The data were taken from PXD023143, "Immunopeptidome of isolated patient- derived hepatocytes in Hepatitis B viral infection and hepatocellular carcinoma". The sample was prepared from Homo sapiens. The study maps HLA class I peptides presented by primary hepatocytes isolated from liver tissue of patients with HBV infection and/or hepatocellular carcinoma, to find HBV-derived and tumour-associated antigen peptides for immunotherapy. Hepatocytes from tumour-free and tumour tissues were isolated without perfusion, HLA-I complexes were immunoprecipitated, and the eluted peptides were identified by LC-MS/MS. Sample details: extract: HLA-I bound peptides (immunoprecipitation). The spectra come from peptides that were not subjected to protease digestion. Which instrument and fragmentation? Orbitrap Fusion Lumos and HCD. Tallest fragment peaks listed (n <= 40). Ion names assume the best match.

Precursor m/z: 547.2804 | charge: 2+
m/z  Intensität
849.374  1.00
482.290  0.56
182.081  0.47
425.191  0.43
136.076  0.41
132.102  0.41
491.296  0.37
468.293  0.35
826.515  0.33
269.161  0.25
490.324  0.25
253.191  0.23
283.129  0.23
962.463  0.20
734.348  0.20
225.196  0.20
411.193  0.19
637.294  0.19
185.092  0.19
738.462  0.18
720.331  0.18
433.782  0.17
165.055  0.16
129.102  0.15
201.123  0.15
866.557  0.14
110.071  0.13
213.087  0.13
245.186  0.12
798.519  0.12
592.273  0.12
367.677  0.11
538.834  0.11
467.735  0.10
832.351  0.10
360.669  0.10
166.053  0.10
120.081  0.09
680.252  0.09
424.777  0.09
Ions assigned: y1 +L 132.102 | y2 +I 245.186 | b2 +DP 213.087 | b5 +IEH 592.273 | b6 +Q 720.331 | b6++ 360.669 | b7 +E 849.374 | b7++ 425.191 | b8 +I 962.463 | b7-NH3 832.351 | a2 185.092 | internal PIEHQE 734.348 | imm H 110.071
Call: DPIEHQEIL
Conf.: secure, 99%
Formula: C48H76N12O17 | Precursor error: +1.0 ppm | Backbone bonds with an ion: 5 of 8 | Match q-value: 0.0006 | Protein: Zinc finger protein 749 (ZNF749, O43361) | Residues: 284-292 | Species: Homo sapiens | Order not fixed by the main ion series: D1-P2, I3-H5